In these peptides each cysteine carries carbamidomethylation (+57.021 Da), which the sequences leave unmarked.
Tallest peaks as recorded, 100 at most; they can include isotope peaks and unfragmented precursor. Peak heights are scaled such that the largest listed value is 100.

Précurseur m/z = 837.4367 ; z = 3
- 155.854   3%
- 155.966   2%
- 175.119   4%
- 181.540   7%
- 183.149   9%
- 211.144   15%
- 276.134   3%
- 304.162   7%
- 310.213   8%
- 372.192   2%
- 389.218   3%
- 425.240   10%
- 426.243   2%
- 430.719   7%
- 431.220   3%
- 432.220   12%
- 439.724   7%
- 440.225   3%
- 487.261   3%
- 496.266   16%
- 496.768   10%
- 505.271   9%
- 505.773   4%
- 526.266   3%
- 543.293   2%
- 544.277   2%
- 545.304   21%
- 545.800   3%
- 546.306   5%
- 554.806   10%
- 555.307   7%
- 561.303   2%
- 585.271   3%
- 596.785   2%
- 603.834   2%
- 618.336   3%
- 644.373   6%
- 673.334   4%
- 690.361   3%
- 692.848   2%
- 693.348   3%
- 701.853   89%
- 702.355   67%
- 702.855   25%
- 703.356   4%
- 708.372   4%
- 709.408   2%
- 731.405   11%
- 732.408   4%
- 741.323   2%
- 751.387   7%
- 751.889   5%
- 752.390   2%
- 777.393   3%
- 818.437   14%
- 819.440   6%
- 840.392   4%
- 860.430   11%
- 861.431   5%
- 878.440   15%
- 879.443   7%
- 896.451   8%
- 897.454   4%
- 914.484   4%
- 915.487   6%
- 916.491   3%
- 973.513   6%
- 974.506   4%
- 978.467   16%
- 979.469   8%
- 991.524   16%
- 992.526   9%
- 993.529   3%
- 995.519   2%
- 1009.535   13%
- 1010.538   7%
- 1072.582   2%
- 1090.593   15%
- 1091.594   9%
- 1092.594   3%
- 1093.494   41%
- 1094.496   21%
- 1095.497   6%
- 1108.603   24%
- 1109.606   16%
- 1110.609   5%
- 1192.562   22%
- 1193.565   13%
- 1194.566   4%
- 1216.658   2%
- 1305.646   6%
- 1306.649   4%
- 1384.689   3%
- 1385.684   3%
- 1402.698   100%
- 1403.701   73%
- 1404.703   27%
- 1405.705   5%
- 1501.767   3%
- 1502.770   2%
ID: QFIATFSTLVPLVDCSSVLQER, 0.99
PTMs: only the fixed ones
Precursor error: -0.2 ppm
Share of listed intensity explained: 85%
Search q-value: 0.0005
From protein: Proteasome activator complex subunit 4 (PSME4, Q14997)
Taxon: Homo sapiens
Cleavage: one end was not made by the enzyme
Residues the ladder does not order: Q1-F2, A4-T5, S7-T8
Labelled peaks: y1 = 175.119, internal PL-CO = 183.149, internal PL = 211.144, b2 = 276.134, y2 = 304.162, internal LVP = 310.213, b3-NH3 = 372.192, b3 = 389.218, internal PLVD = 425.240, internal PLVD+i = 426.243, y3 = 432.220, b5-H2O = 543.293, b5-NH3 = 544.277, y4 = 545.304, y4+i = 546.306, b5 = 561.303, internal PLVDC = 585.271, y10^2 = 596.785, y5 = 644.373, b6-H2O = 690.361, y12-H2O^2 = 692.848, y12-H2O^2+i = 693.348, y12^2 = 701.853, y12^2+i = 702.355, y12^2+2i = 702.855, y12^2+3i = 703.356, b6 = 708.372, y6 = 731.405, y6+i = 732.408, y13^2 = 751.387, y13^2+i = 751.889, y13^2+2i = 752.390, b7-H2O = 777.393, y7 = 818.437, y7+i = 819.440, b8-H2O = 878.440, b8-H2O+i = 879.443, b8 = 896.451, b8+i = 897.454, y8 = 978.467, y8+i = 979.469, b9-H2O = 991.524, b9-H2O+i = 992.526, b9-H2O+2i = 993.529, b9 = 1009.535, b9+i = 1010.538, b10-H2O = 1090.593, b10-H2O+i = 1091.594, b10-H2O+2i = 1092.594, y9 = 1093.494, y9+i = 1094.496, y9+2i = 1095.497, b10 = 1108.603, b10+i = 1109.606, b10+2i = 1110.609, y10 = 1192.562, y10+i = 1193.565, y10+2i = 1194.566, y11 = 1305.646, y11+i = 1306.649, y12-H2O = 1384.689, y12-H2O+i = 1385.684, y12 = 1402.698, y12+i = 1403.701, y12+2i = 1404.703, y12+3i = 1405.705, y13 = 1501.767, y13+i = 1502.770

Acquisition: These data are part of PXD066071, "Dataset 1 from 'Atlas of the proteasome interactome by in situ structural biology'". Species sampled: Homo sapiens. The sample: treatment: in situ SDA crosslinking with UV; fraction: SEC fraction 5. Protease used: trypsin. The mass spectrometer was Orbitrap Eclipse.